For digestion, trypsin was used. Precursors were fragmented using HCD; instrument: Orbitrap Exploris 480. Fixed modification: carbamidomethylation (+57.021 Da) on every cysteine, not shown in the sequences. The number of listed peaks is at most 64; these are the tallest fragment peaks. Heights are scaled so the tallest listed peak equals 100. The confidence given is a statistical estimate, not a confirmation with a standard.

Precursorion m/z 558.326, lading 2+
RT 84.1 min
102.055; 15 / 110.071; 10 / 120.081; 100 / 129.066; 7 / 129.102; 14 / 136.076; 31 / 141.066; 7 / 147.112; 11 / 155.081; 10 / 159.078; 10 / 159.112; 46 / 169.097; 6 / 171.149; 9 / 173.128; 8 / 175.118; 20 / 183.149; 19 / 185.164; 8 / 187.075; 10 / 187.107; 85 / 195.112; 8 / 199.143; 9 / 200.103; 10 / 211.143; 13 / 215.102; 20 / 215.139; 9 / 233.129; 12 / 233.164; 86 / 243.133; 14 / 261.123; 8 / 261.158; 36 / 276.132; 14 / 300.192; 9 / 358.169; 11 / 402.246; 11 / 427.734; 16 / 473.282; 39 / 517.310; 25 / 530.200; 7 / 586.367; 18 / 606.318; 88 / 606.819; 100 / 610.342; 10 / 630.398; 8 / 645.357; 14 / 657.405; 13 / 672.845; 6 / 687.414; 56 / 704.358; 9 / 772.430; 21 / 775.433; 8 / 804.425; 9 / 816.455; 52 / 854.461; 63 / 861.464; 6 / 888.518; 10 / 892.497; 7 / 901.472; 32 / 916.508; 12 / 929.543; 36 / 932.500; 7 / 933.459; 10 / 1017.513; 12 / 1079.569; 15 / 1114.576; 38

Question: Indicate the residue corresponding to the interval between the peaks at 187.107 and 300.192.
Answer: Spacing 113.085 -> leucine or isoleucine (L/I), residue mass 113.084.

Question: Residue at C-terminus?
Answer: Arginine (R).

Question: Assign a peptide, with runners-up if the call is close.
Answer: SVIEGLGLATR - 99%

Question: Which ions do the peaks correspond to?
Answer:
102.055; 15 [immonium E] / 110.071; 10 [n/a] / 120.081; 100 [n/a] / 129.066; 7 [n/a] / 129.102; 14 [n/a] / 136.076; 31 [n/a] / 141.066; 7 [n/a] / 147.112; 11 [n/a] / 155.081; 10 [n/a] / 159.078; 10 [n/a] / 159.112; 46 [a2] / 169.097; 6 [b2-H2O] / 171.149; 9 [n/a] / 173.128; 8 [n/a] / 175.118; 20 [y1] / 183.149; 19 [n/a] / 185.164; 8 [n/a] / 187.075; 10 [n/a] / 187.107; 85 [b2] / 195.112; 8 [n/a] / 199.143; 9 [n/a] / 200.103; 10 [n/a] / 211.143; 13 [n/a] / 215.102; 20 [n/a] / 215.139; 9 [n/a] / 233.129; 12 [n/a] / 233.164; 86 [n/a] / 243.133; 14 [n/a] / 261.123; 8 [n/a] / 261.158; 36 [n/a] / 276.132; 14 [n/a] / 300.192; 9 [b3] / 358.169; 11 [n/a] / 402.246; 11 [n/a] / 427.734; 16 [n/a] / 473.282; 39 [n/a] / 517.310; 25 [y5] / 530.200; 7 [n/a] / 586.367; 18 [n/a] / 606.318; 88 [n/a] / 606.819; 100 [n/a] / 610.342; 10 [n/a] / 630.398; 8 [y6] / 645.357; 14 [n/a] / 657.405; 13 [n/a] / 672.845; 6 [n/a] / 687.414; 56 [y7] / 704.358; 9 [n/a] / 772.430; 21 [n/a] / 775.433; 8 [n/a] / 804.425; 9 [n/a] / 816.455; 52 [y8] / 854.461; 63 [n/a] / 861.464; 6 [n/a] / 888.518; 10 [n/a] / 892.497; 7 [n/a] / 901.472; 32 [n/a] / 916.508; 12 [n/a] / 929.543; 36 [y9] / 932.500; 7 [n/a] / 933.459; 10 [n/a] / 1017.513; 12 [n/a] / 1079.569; 15 [n/a] / 1114.576; 38 [n/a]

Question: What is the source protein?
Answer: Erythritol kinase (eryA, Q1M4Q5, Rhizobium johnstonii), residues 401 to 411; it is shared, with other genes numbering 3.

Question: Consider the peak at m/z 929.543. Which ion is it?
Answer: The peak at m/z 929.543 belongs to y9, i.e. the last 9 residues (IEGLGLATR), charge 1+.

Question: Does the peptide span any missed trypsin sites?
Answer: The peptide contains none.

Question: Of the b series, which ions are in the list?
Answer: b2 and b3.